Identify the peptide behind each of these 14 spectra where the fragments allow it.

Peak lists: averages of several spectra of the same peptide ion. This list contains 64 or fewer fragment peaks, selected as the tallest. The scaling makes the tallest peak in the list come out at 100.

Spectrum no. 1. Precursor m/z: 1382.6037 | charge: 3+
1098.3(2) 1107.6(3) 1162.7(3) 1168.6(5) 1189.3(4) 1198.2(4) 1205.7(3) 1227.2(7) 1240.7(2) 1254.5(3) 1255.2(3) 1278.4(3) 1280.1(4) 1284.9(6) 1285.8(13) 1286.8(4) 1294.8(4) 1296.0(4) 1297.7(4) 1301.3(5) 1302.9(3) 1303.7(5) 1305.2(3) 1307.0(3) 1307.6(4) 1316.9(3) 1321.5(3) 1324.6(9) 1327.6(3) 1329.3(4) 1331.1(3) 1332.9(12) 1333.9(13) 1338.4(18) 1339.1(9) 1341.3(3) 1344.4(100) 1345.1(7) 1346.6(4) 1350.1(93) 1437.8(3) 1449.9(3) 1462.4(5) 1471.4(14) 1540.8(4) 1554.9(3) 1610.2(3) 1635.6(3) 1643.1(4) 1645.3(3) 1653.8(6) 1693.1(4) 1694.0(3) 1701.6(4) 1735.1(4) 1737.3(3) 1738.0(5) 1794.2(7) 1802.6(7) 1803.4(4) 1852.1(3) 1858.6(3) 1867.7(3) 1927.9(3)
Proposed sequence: SKLDNS(ph)HNNDNNMEENKNNSILNEENMYISNLWK
Estimated confidence: 0.50
Close rivals: S(ph)KLDNSHNNDNNMEENKNNSILNEENMYISNLWK (confidence 0.40)
The peaks do not settle the modification site.
Annotation (best match):
ion	m/z
b10-H3PO4	1107.6
y19++	1162.7
y9	1168.6
b21-H3PO4++	1198.2
y20++	1227.2
y10	1297.7
b33+++	1333.9
precursor-H3PO4+++	1350.1
y24++	1471.4
y12	1540.8
y13	1653.8
b32-H3PO4++	1858.6

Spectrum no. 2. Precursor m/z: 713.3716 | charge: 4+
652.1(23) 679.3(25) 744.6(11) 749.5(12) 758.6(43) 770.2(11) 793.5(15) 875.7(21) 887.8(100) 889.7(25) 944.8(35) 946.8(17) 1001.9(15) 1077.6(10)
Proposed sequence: NAHLGEGLGNNFLSNIAAVDGIYHVVR
Estimated confidence: 0.60
Close rivals: none close
Annotation:
ion	m/z
b7	679.3
b15++	770.2
y16++	887.8
y17++	944.8
y18++	1001.9
b11	1077.6

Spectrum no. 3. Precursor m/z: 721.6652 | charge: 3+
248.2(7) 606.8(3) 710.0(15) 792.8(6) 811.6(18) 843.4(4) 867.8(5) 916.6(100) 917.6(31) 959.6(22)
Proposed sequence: DDTPIYVM(ox)GINHHQYDTK
Estimated confidence: 0.90
Close rivals: none close
Mods: oxidation on M8 | Bonds covered: 5 of 17
Annotation:
ion	m/z
y2	248.2
y10++	606.8
y13++	811.6
y14++	867.8
y15++	916.6

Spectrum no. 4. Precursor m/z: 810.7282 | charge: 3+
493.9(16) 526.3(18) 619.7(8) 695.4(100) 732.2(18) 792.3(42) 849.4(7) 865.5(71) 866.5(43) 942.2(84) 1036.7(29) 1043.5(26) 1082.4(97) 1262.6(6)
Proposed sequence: TKNS(ph)IHSYAPSELGGLFNSSIK
Estimated confidence: 0.35
Close rivals: T(ph)KNSIHSYAPSELGGLFNSSIK (confidence 0.20); TKNSIHS(ph)YAPSELGGLFNSSIK (confidence 0.20); TKNSIHSYAPS(ph)ELGGLFNSSIK (confidence 0.10)
The peaks do not settle the modification site.
Annotation (best match):
ion	m/z
b5-H3PO4	526.3
y6	695.4
y15++	792.3
y8	865.5
y8 M+1	866.5
b17++	942.2
b20-H3PO4++	1036.7
b9	1082.4

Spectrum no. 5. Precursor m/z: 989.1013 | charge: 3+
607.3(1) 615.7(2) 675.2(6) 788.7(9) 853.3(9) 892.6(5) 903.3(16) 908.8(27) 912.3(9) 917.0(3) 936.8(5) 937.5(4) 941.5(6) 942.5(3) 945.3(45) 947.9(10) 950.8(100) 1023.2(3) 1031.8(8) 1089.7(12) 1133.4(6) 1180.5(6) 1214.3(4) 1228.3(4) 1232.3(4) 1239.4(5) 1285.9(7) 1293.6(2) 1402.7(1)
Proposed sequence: SGSYNNS(ph)NNNEEINTQNIHHIIMNK
Estimated confidence: 0.30
Close rivals: S(ph)GSYNNSNNNEEINTQNIHHIIMNK (confidence 0.20); SGS(ph)YNNSNNNEEINTQNIHHIIMNK (confidence 0.20); SGSYNNSNNNEEINT(ph)QNIHHIIMNK (confidence 0.10)
The peaks do not settle the modification site.
Annotation (best match):
ion	m/z
y13++	788.7
y14++	853.3
y7	892.6
y22+++	912.3
y17++	1031.8

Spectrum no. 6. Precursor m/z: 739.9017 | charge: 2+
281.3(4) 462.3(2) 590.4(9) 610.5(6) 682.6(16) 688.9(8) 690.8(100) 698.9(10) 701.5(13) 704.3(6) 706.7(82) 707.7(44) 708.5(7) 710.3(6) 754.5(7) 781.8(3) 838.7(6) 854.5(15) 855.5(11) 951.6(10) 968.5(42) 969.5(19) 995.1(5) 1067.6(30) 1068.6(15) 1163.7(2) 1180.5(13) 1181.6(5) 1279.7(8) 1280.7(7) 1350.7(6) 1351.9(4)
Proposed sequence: KAVIVNTYEGQTR
Estimated confidence: 0.99
Close rivals: none close
Mods: none | Bonds covered: 7 of 12
Annotation:
ion	m/z
b3-H2O	281.3
y5	590.4
y7	854.5
y8-NH3	951.6
y8	968.5
y8 M+1	969.5
y9	1067.6
y9 M+1	1068.6
y10-NH3	1163.7
y10	1180.5
y10 M+1	1181.6
y11	1279.7
y11 M+1	1280.7
y12	1350.7
y12 M+1	1351.9

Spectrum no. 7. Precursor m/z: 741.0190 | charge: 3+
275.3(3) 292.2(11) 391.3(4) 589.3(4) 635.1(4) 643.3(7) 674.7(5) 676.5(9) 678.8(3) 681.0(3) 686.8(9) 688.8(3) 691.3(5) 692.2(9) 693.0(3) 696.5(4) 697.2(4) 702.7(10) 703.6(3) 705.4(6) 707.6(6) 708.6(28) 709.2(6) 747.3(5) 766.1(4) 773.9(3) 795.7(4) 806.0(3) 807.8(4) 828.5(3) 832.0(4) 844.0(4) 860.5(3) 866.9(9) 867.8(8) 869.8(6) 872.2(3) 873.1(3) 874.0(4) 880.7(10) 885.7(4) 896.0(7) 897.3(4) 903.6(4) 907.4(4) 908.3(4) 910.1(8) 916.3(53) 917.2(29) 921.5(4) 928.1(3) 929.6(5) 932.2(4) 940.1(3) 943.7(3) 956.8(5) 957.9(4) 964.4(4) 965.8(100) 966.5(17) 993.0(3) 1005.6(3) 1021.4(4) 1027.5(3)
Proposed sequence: YQVANDFDIKS(ph)LASDDVLK
Estimated confidence: 0.98
Close rivals: none close
Mods: phosphorylation on S11 | Bonds covered: 11 of 18
Annotation:
ion	m/z
b2	292.2
b3	391.3
y5	589.3
y6	676.5
y18+++	686.8
b6	691.3
y12++	692.2
precursor-H3PO4+++	708.6
y7	747.3
y13++	766.1
y8	860.5
y16-H3PO4++	866.9
y15++	880.7
y16++	916.3
y17++	965.8
y9	1027.5

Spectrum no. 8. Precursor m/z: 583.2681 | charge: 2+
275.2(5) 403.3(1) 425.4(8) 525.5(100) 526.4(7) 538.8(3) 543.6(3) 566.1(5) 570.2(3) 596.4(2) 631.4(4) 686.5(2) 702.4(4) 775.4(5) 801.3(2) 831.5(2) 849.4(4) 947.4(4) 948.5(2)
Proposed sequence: AFFATS(ph)GEKK
Estimated confidence: 0.55
Close rivals: AFFAT(ph)SGEKK (confidence 0.35)
The peaks do not settle the modification site.
Annotation (best match):
ion	m/z
y2	275.2
y8-H3PO4++	425.4
y9-H2O++	538.8
y6-H3PO4	631.4
y7-H3PO4	702.4
y8-H3PO4	849.4
y8	947.4
y8 M+1	948.5

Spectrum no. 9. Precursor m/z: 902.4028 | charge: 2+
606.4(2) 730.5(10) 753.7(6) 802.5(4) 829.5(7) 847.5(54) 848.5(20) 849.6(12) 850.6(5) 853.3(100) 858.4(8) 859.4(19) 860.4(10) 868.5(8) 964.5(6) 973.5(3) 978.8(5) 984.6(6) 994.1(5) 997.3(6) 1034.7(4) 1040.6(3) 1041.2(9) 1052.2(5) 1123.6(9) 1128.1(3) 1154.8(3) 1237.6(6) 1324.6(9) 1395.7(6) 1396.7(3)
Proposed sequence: S(ph)IQASNFEPSGSMQLK
Estimated confidence: 0.85
Close rivals: none close
Mods: phosphorylation on S1 | Bonds covered: 6 of 15
Annotation:
ion	m/z
y5	606.4
b7-H3PO4	730.5
y8-H2O	829.5
y8	847.5
y8 M+1	848.5
precursor-H3PO4++	853.3
b8-H3PO4	859.4
b8-H3PO4 M+1	860.4
y10	1123.6
y11	1237.6
y12	1324.6
y13	1395.7
y13 M+1	1396.7

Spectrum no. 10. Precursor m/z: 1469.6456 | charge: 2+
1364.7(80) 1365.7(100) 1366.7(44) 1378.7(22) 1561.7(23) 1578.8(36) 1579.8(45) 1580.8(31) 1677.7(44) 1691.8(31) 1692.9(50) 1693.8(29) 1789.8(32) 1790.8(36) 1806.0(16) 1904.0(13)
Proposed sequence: MSFPETVDEILDVSEDEGEELIS(ph)FK
Estimated confidence: 0.45
Close rivals: MSFPETVDEILDVS(ph)EDEGEELISFK (confidence 0.15)
The peaks do not settle the modification site.
Annotation (best match):
ion	m/z
y12-H3PO4	1364.7
y13	1561.7
y14-H3PO4	1578.8
y15-H3PO4	1691.8
b15	1692.9
b15 M+1	1693.8
y15	1789.8
y15 M+1	1790.8

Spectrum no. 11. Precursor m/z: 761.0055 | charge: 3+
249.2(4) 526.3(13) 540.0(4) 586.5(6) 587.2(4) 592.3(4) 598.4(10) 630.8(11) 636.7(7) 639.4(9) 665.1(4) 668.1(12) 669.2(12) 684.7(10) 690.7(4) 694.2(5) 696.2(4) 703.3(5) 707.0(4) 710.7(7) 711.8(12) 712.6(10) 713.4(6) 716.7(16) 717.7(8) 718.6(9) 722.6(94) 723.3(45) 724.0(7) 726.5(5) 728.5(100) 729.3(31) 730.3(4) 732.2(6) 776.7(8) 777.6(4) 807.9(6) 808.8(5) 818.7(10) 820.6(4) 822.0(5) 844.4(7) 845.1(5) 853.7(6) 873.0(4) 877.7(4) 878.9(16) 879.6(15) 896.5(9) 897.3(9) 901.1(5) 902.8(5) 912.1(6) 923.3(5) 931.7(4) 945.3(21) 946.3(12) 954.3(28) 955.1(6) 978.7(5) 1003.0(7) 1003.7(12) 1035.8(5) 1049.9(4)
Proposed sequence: LYDSS(ph)DADKEVTTHIYSTR
Estimated confidence: 0.55
Close rivals: LYDS(ph)SDADKEVTTHIYSTR (confidence 0.40)
The peaks do not settle the modification site.
Annotation (best match):
ion	m/z
a2	249.2
y4	526.3
y16+++	630.8
y5	639.4
y11++	668.1
precursor-H3PO4+++	728.5
y14++	818.7
b14++	822.0
y7	877.7
y16-H3PO4++	896.5
y16++	945.3
y17-H3PO4++ or b17-H3PO4++	954.3
y8	978.7
y17++	1003.0
b17++	1003.7

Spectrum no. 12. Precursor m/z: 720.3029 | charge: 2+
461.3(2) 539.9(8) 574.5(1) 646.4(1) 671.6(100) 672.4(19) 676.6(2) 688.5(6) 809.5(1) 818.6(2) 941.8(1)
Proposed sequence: MNS(ph)SDHNLNSLK
Estimated confidence: 0.45
Close rivals: MNSS(ph)DHNLNSLK (confidence 0.45)
The peaks do not settle the modification site.
Annotation (best match):
ion	m/z
y4	461.3
y5	574.5
precursor-H3PO4++	671.6
y6	688.5

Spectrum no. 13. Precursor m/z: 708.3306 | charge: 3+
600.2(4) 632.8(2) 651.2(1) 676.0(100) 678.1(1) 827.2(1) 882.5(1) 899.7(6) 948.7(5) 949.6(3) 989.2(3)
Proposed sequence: VKC(cam)HAC(cam)VGGT(ph)VVREDIDK
Estimated confidence: 0.60
Close rivals: none close
Annotation:
ion	m/z
y16-H3PO4+++	600.2
y16+++	632.8
precursor-H3PO4+++	676.0
b16-H3PO4++	882.5
y16-H3PO4++	899.7
y16++	948.7
b17++	989.2

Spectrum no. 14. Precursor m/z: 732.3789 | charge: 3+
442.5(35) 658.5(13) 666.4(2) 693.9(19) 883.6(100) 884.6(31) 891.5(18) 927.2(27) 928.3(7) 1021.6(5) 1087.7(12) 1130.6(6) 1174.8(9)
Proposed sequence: QES(ph)RTLILGSFPQAGEILR
Estimated confidence: 0.35
Close rivals: QESRT(ph)LILGSFPQAGEILR (confidence 0.20)
The peaks do not settle the modification site.
Annotation (best match):
ion	m/z
y8++	442.5
y6	658.5
y8	883.6
y8 M+1	884.6
b7-NH3	891.5
b8	1021.6
y11	1174.8

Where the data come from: Sampled organism(s): Plasmodium falciparum. These are CID spectra. Low-resolution MS/MS; allow 0.5 m/z on fragment masses.